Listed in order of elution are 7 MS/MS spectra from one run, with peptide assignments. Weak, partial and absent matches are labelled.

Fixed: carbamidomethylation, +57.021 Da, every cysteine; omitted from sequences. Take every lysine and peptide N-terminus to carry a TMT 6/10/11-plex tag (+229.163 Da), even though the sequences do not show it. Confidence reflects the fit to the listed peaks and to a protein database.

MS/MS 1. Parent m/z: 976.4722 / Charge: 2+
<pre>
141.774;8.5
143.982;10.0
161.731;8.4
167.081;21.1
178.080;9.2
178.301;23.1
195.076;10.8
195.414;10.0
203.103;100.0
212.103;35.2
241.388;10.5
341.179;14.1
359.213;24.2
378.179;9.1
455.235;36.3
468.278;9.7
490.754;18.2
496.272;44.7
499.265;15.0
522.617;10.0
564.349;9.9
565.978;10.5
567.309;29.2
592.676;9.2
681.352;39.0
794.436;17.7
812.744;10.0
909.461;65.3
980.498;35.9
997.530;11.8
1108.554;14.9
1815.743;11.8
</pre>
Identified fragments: 203.103 is y2, 359.213 is b1, 496.272 is b2, 567.309 is b3, 681.352 is b4, 794.436 is b5, 909.461 is b6, 980.498 is b7, 1108.554 is b8, 468.278 is a2, 212.103 is PN internal
Candidates, best first:
1. EHANIDAQSGSQAPNPS (99%)
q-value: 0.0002
Protein's organism: Mus musculus

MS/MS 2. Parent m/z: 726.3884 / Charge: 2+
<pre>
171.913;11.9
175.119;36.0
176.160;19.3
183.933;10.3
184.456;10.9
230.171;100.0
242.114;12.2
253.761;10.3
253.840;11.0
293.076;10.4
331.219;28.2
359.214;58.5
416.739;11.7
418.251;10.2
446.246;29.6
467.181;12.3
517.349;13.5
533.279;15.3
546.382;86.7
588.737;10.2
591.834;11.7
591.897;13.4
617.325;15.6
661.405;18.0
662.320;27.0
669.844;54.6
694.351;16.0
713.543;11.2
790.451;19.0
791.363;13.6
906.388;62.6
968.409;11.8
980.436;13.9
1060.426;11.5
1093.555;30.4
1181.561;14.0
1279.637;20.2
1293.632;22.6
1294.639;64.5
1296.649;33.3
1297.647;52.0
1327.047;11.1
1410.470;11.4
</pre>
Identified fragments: 546.382 is y3, 661.405 is y4, 790.451 is y5, 1093.555 is y8, 359.214 is b1, 446.246 is b2, 533.279 is b3, 662.320 is b4, 791.363 is b5, 906.388 is b6, 331.219 is a1, 418.251 is a2, 230.171 is whole tag
Candidates, best first:
1. ESSEEN(deam)GKL (99%)
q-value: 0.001
Protein's organism: Mus musculus

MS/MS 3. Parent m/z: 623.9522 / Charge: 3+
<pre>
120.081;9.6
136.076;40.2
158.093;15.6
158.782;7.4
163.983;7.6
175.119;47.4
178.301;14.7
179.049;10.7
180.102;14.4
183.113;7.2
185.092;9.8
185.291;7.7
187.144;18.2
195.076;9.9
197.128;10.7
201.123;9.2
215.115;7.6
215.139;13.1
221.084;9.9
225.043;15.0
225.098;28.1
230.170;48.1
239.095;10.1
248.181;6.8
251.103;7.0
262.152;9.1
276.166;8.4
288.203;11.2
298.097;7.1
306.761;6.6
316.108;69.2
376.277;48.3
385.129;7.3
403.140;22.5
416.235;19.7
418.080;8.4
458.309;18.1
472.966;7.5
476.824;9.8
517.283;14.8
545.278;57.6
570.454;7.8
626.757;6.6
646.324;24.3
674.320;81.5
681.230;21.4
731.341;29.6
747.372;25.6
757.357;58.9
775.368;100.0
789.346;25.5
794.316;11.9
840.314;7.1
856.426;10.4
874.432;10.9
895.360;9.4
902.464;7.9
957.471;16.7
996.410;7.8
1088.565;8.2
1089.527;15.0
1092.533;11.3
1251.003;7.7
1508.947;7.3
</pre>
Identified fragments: 179.049 is y1, 316.108 is y2, 403.140 is y3, 681.230 is y5, 794.316 is y6, 895.360 is y7, 996.410 is y8, 416.235 is b2, 545.278 is b3, 674.320 is b4, 775.368 is b5, 874.432 is b6, 298.097 is y2-H2O, 385.129 is y3-H2O, 757.357 is b5-H2O, 856.426 is b6-H2O, 957.471 is b7-H2O, 517.283 is a3, 646.324 is a4, 747.372 is a5, 183.113 is TV-H2O internal, 187.144 is TL-CO internal, 197.128 is TL-H2O internal, 201.123 is TV internal, 215.139 is TL internal, 225.098 is SH internal, 251.103 is YS internal, 136.076 is immonium Y, 230.170 is whole tag
Candidates, best first:
1. GEEETVTTLDYSHC (99%)
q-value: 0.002
Protein's organism: Mus musculus

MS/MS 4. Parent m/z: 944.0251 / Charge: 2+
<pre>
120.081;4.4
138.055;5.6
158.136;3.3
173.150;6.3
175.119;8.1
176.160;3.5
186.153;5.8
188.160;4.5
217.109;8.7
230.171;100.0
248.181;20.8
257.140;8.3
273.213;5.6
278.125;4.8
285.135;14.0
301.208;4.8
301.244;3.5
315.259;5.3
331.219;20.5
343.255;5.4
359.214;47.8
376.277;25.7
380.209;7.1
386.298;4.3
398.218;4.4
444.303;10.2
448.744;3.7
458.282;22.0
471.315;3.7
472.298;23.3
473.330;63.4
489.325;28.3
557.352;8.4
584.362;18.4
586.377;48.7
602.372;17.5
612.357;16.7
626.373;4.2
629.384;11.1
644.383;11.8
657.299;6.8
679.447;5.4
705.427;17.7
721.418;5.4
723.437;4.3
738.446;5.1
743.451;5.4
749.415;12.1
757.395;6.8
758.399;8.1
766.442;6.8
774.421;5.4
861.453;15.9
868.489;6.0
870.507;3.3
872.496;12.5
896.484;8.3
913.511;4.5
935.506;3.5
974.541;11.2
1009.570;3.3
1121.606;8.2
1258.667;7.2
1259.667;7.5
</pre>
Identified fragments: 376.277 is y1, 473.330 is y2, 602.372 is y3, 774.421 is y5, 861.453 is y6, 974.541 is y7, 1121.606 is y8, 1258.667 is y9, 359.214 is b1, 472.298 is b2, 629.384 is b3, 766.442 is b4, 913.511 is b5, 584.362 is y3-H2O, 757.395 is y5-NH3, 612.357 is b3-NH3, 749.415 is b4-NH3, 896.484 is b5-NH3, 1009.570 is b6-NH3, 331.219 is a1, 444.303 is a2, 738.446 is a4, 935.506 is precursor-NH3^2, 257.140 is HF-CO internal, 285.135 is HF internal, 398.218 is HFI internal, 120.081 is immonium F, 230.171 is whole tag, 1259.667 is y9 isotope
Candidates, best first:
1. ELR(cit)HFISGDEPK (90%)
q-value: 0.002
Protein's organism: Mus musculus

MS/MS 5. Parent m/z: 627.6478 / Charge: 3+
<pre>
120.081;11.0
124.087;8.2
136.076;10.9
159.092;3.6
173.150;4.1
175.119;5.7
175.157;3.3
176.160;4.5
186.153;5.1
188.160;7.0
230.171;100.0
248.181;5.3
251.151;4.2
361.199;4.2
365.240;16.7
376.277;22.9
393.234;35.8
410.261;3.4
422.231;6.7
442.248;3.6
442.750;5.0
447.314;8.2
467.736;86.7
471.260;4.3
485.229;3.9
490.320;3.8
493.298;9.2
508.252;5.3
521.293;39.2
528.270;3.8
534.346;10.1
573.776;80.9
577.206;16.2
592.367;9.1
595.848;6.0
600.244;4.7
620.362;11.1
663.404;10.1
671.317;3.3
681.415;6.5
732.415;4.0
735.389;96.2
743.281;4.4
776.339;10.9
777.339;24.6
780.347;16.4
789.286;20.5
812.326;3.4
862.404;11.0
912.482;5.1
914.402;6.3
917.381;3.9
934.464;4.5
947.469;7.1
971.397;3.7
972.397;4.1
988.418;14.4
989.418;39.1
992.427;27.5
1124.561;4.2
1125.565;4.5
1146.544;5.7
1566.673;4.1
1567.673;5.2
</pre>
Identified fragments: no ion series assigned
Candidates, best first: no confident match

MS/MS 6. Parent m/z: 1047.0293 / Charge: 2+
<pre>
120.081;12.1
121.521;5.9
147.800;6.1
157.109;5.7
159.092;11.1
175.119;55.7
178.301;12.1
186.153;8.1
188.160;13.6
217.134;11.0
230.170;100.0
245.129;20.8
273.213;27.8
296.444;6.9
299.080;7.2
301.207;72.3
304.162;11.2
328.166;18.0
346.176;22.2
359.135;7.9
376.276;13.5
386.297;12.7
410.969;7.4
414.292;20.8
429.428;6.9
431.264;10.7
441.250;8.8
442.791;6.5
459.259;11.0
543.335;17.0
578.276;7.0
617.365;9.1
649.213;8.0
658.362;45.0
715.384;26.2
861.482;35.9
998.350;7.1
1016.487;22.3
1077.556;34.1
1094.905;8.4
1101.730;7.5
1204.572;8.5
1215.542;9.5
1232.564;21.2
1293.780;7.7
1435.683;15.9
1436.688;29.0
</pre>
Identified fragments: 175.119 is y1, 304.162 is y2, 617.365 is y5, 861.482 is y7, 1077.556 is y9, 1435.683 is y12, 301.207 is b1, 414.292 is b2, 543.335 is b3, 658.362 is b4, 715.384 is b5, 1016.487 is b7, 1232.564 is b9, 157.109 is y1-H2O, 273.213 is a1, 386.297 is a2, 1204.572 is a9, 217.134 is PF-CO internal, 245.129 is PF internal, 328.166 is PFT-H2O internal, 346.176 is PFT internal, 359.135 is DGW internal, 459.259 is PFTL internal, 120.081 is immonium F, 159.092 is immonium W, 230.170 is whole tag
Candidates, best first:
1. ALEDGWDSEPFTLVER (99%)
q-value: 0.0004
Protein's organism: Mus musculus

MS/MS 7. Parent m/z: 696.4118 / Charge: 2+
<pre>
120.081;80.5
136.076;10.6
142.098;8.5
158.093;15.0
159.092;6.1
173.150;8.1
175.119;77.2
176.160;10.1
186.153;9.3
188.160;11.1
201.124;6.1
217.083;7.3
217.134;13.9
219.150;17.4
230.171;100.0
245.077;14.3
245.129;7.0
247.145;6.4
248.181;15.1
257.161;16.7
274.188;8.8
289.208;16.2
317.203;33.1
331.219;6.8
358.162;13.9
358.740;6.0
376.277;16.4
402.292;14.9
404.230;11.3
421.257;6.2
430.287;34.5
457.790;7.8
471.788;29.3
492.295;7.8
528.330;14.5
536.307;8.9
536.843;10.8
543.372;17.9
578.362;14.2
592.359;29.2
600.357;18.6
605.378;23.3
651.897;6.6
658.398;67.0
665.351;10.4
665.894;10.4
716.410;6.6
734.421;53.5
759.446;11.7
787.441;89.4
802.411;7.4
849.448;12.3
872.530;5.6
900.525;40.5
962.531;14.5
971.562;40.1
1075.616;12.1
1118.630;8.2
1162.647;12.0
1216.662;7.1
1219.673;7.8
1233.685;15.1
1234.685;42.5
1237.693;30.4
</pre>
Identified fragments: 175.119 is y1, 274.188 is y2, 421.257 is y3, 492.295 is y4, 605.378 is y5, 734.421 is y6, 849.448 is y7, 962.531 is y8, 1075.616 is y9, 317.203 is b1, 430.287 is b2, 543.372 is b3, 658.398 is b4, 787.441 is b5, 900.525 is b6, 971.562 is b7, 1118.630 is b8, 158.093 is y1-NH3, 257.161 is y2-NH3, 404.230 is y3-NH3, 716.410 is y6-H2O, 289.208 is a1, 402.292 is a2, 759.446 is a5, 872.530 is a6, 217.083 is DE-CO internal, 219.150 is FV-CO internal, 245.077 is DE internal, 247.145 is FV internal, 358.162 is LDE internal, 120.081 is immonium F, 230.171 is whole tag
Candidates, best first:
1. SLLDELAFVR (99%)
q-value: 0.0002
Protein's organism: Mus musculus

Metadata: Sample: Mus musculus. Experimental condition: material: spinal cord, Triton X-100 insoluble fraction; extract: 0.5% Triton X-100 insoluble fraction. The digest was prepared with trypsin. The peptides were measured on Orbitrap Fusion Lumos.